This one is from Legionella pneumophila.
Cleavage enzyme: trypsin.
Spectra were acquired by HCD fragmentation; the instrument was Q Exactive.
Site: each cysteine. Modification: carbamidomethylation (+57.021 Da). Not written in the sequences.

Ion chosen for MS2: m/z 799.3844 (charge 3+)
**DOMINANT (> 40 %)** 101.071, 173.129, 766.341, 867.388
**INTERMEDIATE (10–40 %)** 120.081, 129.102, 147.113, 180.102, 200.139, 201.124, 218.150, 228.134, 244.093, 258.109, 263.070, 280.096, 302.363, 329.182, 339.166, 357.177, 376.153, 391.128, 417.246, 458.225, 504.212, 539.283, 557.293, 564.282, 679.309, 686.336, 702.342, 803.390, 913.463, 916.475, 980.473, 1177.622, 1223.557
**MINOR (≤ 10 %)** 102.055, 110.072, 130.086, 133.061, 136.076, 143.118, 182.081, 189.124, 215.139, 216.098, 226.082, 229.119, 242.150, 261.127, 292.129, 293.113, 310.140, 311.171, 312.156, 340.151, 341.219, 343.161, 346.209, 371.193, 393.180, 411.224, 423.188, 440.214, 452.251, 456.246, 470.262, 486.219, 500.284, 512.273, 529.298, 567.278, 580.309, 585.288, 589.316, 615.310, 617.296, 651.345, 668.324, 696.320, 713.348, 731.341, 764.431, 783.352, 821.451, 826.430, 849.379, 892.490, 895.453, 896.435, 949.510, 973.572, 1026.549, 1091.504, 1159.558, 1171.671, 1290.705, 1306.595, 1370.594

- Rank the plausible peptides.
  SLQEVENIIM(+15.99)DQLTSDM(+15.99)AQAK [near certain, 99%]

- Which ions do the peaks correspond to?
  867.388: y8
173.129: a2
766.341: y7
101.071: immonium Q
803.390: y8-CH4SO
201.124: b2
980.473: y9
913.463: b8
458.225: b4
357.177: internal-QEV
329.182: b3
391.128: internal-M(+15.99)DQ
218.150: y2
258.109: internal-QE
557.293: b5
244.093: internal-EN
679.309: y6
504.212: internal-IM(+15.99)DQ
564.282: y5
263.070: internal-M(+15.99)D
1223.557: y11
147.113: y1
916.475: y9-CH4SO
228.134: internal-NI
702.342: y7-CH4SO
200.139: y2-H2O
129.102: y1-H2O
417.246: y4
376.153: internal-IM(+15.99)D
339.166: internal-QEV-H2O
539.283: b5-H2O
686.336: b6
242.150: internal-LQ
346.209: y3
440.214: b4-H2O
261.127: internal-IM(+15.99)
229.119: internal-EV
470.262: internal-LQEV
896.435: b8-NH3
1091.504: y10-NH3
312.156: b3-NH3
500.284: y5-CH4SO
1306.595: y12-CH4SO
1370.594: y12
1026.549: b9
343.161: internal-VEN
783.352: b7-NH3
311.171: b3-H2O
895.453: b8-H2O
215.139: internal-LT
456.246: internal-VENI
130.086: y1-NH3
615.310: y6-CH4SO
486.219: internal-QEVE
668.324: b6-H2O
102.055: immonium E
529.298: a5
226.082: internal-EN-H2O
849.379: y8-H2O
1159.558: y11-CH4SO
371.193: internal-LQE
341.219: internal-NII
216.098: internal-EN-CO

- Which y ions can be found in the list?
  y1, y2, y3, y4, y5, y6, y7, y8, y9, y11 and y12.

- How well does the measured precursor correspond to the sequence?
  Using the theoretical m/z of 799.3822, one obtains an error of +2.8 ppm.